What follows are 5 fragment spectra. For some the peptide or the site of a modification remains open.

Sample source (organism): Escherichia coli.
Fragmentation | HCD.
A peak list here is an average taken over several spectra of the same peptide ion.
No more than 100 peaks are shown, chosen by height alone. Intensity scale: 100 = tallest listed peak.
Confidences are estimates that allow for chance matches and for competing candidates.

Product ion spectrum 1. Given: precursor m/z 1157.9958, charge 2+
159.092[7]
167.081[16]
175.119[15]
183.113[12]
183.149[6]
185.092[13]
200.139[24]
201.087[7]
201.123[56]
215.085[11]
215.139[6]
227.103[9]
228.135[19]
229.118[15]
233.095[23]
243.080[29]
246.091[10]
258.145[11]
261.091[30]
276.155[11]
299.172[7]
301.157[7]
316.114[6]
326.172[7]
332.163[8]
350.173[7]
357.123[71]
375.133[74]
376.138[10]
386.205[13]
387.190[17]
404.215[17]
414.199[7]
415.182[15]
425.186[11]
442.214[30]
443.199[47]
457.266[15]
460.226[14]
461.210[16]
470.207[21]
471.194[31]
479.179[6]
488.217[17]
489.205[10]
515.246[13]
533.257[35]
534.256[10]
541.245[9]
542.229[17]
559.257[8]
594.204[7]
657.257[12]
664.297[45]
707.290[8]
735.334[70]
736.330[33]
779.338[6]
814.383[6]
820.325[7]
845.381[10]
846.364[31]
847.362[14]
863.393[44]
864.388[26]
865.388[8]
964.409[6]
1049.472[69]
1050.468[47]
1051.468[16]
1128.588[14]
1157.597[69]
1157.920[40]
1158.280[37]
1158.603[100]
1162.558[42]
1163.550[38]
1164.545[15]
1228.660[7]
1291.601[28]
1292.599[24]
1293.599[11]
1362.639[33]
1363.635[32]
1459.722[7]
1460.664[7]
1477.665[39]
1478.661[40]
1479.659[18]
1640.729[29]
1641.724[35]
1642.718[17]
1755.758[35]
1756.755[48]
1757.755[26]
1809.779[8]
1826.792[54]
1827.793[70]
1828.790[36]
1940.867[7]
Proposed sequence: EMN[Deamidated]IADYDAELWQAMEQEK (99%)
Matched intensity: 64%
Peak identities: imm. W at 159.092, internal AE at 201.087, internal N[Deamidated]I-CO at 201.123, internal N[Deamidated]I at 229.118, a2+ at 233.095, b2-H2O+ at 243.080, y2-H2O+ at 258.145, b2+ at 261.091, y2+ at 276.155, internal DAE at 316.114, y3-H2O+ at 386.205, y3-NH3+ at 387.190, y3+ at 404.215, internal N[Deamidated]IAD at 415.182, a4+ at 461.210, b4-H2O+ at 471.194, internal YDAE at 479.179, b4+ at 489.205, y4-H2O+ at 515.246, y4+ at 533.257, y4+ isotope at 534.256, b5-H2O+ at 542.229, b6-H2O+ at 657.257, y5+ at 664.297, y6+ at 735.334, y6+ isotope at 736.330, b7-H2O+ at 820.325, y7-H2O+ at 845.381, y7-NH3+ at 846.364, y7-NH3+ isotope at 847.362, y7+ at 863.393, y7+ isotope at 864.388, y7+ 2nd isotope at 865.388, y8+ at 1049.472, y8+ isotope at 1050.468, y8+ 2nd isotope at 1051.468, y9+ at 1162.558, y9+ isotope at 1163.550, y9+ 2nd isotope at 1164.545, y10+ at 1291.601, y10+ isotope at 1292.599, y10+ 2nd isotope at 1293.599, y11+ at 1362.639, y11+ isotope at 1363.635, y12+ at 1477.665, y12+ isotope at 1478.661, y12+ 2nd isotope at 1479.659, y13+ at 1640.729, y13+ isotope at 1641.724, y13+ 2nd isotope at 1642.718, y14+ at 1755.758, y14+ isotope at 1756.755, y14+ 2nd isotope at 1757.755, y15-NH3+ at 1809.779, y15+ at 1826.792, y15+ isotope at 1827.793, y15+ 2nd isotope at 1828.790

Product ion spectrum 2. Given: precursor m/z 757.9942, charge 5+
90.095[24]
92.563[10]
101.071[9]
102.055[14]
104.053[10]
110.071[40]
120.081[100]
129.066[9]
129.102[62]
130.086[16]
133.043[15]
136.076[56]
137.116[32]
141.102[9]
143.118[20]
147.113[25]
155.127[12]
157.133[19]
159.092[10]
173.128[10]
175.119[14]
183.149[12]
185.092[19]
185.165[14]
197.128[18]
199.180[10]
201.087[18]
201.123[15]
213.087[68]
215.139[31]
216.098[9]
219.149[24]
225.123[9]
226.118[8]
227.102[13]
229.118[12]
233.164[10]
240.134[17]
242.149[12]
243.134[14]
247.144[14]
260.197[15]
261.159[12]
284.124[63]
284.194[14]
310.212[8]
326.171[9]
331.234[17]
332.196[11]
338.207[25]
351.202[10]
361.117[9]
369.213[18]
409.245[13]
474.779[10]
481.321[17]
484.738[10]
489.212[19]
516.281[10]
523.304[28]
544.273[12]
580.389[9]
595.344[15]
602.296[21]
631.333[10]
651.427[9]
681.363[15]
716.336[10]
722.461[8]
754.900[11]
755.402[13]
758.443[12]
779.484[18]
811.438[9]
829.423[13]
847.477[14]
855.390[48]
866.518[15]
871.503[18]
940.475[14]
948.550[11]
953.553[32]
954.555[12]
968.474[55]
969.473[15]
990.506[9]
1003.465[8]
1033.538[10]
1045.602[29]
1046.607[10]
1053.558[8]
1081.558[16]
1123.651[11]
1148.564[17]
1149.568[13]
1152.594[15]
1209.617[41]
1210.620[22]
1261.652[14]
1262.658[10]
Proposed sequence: E[Glu->pyro-Glu]LEKLENSLGGIKDM[Oxidation]GGLPDALFVIDADHEHIAIK (90%)
Matched intensity: 31%
Peak identities: imm. E at 102.055, imm. M at 104.053, imm. H at 110.071, imm. F at 120.081, y1-H2O+ at 129.102, y1-NH3+ at 130.086, y1+ at 147.113, a2+ at 197.128, b2+ at 225.123, y2+ at 260.197, internal PDA at 284.124, a3+ at 326.171, y3+ at 331.234, internal ALF at 332.196, internal PDALF at 544.273, b5+ at 595.344, y11++ at 631.333, b14++ at 754.900, b14++ isotope at 755.402, y7+ at 847.477, b19++ at 990.506, y9+ at 1033.538, y10+ at 1148.564, y10+ isotope at 1149.568, b11+ at 1152.594, y11+ at 1261.652, prec+++ at 1262.658

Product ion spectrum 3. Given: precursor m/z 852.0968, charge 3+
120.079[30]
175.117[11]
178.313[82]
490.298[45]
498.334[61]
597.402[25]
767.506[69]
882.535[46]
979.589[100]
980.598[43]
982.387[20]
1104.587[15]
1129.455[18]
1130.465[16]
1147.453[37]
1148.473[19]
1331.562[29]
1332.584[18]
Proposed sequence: EFGINHDADFLAMNPN[Deamidated]GLVPLLR (85%); else another sequence or form (15%)
Matched intensity: 71%
Peak identities: imm. F at 120.079, y1+ at 175.117, y9++ at 490.298, y4+ at 498.334, y5+ at 597.402, y7+ at 767.506, y8+ at 882.535, y9+ at 979.589, y9+ isotope at 980.598, b9-NH3+ at 982.387, b10-NH3+ at 1129.455, b10-NH3+ isotope at 1130.465

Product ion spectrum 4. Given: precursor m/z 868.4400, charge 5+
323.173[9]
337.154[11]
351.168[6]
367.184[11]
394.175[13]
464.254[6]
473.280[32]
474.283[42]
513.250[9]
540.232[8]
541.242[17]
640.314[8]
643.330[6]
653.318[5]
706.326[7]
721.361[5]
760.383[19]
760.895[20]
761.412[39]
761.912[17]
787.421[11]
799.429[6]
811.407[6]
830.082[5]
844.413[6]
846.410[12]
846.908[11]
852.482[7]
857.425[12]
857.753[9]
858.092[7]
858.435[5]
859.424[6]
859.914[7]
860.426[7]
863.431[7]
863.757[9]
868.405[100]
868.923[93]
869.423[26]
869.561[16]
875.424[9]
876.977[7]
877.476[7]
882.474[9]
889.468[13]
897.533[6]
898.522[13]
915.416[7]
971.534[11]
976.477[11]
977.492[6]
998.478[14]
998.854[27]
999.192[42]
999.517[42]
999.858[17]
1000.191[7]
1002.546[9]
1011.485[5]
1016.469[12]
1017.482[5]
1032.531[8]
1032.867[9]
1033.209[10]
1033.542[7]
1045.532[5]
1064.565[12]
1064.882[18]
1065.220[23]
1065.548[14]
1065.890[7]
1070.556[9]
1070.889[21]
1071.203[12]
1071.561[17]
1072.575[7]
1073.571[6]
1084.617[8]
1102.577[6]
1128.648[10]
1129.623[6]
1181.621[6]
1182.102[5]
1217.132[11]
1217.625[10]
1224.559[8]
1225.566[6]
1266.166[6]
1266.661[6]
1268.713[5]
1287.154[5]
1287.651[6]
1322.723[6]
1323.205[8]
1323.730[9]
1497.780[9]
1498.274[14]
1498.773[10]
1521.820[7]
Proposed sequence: E[Glu->pyro-Glu]PQGFVADATINTPN[Deamidated]GVLVASGKHEDMYTAINELINKLER (70%); else E[Glu->pyro-Glu]PQGFVADATIN[Deamidated]TPNGVLVASGKHEDMYTAINELINKLER (20%)
Peak identities, taking the likeliest candidate: b3+ at 337.154, b4+ at 394.175, a5+ at 513.250, b5+ at 541.242, b6+ at 640.314, y21+++ at 811.407, y16++ at 976.477, b10+ at 998.478, b31+++ at 1070.889, y9+ at 1128.648, y22++ at 1266.166, y22++ isotope at 1266.661, y23++ at 1322.723, y23++ isotope at 1323.205, y27-H2O++ at 1497.780, y27-H2O++ isotope at 1498.274, y27-H2O++ 2nd isotope at 1498.773

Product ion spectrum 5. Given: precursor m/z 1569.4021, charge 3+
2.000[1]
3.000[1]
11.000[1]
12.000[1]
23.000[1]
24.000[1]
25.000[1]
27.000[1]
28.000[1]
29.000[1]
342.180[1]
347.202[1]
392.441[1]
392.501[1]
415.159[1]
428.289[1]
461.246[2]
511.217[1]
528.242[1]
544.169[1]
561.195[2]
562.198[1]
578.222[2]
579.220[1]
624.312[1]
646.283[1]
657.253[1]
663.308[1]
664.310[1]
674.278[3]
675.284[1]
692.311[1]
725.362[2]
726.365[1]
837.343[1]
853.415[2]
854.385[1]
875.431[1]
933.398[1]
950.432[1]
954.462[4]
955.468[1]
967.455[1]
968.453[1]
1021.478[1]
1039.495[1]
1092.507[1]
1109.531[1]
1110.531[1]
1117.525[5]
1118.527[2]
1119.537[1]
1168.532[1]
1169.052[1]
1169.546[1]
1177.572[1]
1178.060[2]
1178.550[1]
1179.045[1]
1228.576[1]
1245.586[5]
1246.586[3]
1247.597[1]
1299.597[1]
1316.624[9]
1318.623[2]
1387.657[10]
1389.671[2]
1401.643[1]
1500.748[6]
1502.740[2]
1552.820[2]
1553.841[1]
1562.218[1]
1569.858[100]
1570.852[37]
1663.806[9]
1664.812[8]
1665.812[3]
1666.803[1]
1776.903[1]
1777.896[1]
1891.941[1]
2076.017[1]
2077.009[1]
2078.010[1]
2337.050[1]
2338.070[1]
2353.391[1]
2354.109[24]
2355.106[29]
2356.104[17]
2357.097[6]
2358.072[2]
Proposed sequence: DQN[Deamidated]SPLYIGN[Deamidated]GDRAETYTGGLKYDANNIYLAAQYTQTYNATR (50%); else DQNSPLYIGN[Deamidated]GDR[Deamidated]AETYTGGLKYDANNIYLAAQYTQTYNATR (20%); else DQN[Deamidated]SPLYIGNGDR[Deamidated]AETYTGGLKYDANNIYLAAQYTQTYNATR (5%); else another sequence or form (25%)
Peak identities, taking the likeliest candidate: internal NNI at 342.180, y3+ at 347.202, internal DANN at 415.159, y4+ at 461.246, y5+ at 624.312, y6+ at 725.362, y6+ isotope at 726.365, y7+ at 853.415, y8+ at 954.462, y8+ isotope at 955.468, y9+ at 1117.525, y9+ isotope at 1118.527, y9+ 2nd isotope at 1119.537, b22-NH3++ at 1168.532, y20-NH3++ at 1169.052, y20-NH3++ isotope at 1169.546, y20++ at 1177.572, y20++ isotope at 1178.060, y20++ 2nd isotope at 1178.550, y20++ 3rd isotope at 1179.045, y10-NH3+ at 1228.576, y10+ at 1245.586, y10+ isotope at 1246.586, y10+ 2nd isotope at 1247.597, y11-NH3+ at 1299.597, y11+ at 1316.624, y12+ at 1387.657, y13+ at 1500.748, y14+ at 1663.806, y14+ isotope at 1664.812, y14+ 2nd isotope at 1665.812, y14+ 3rd isotope at 1666.803, y15+ at 1776.903, y15+ isotope at 1777.896, y18+ at 2076.017, y18+ isotope at 2077.009, y18+ 2nd isotope at 2078.010, y20-NH3+ at 2337.050, y20-NH3+ isotope at 2338.070, y20+ at 2354.109, y20+ isotope at 2355.106, y20+ 2nd isotope at 2356.104, y20+ 3rd isotope at 2357.097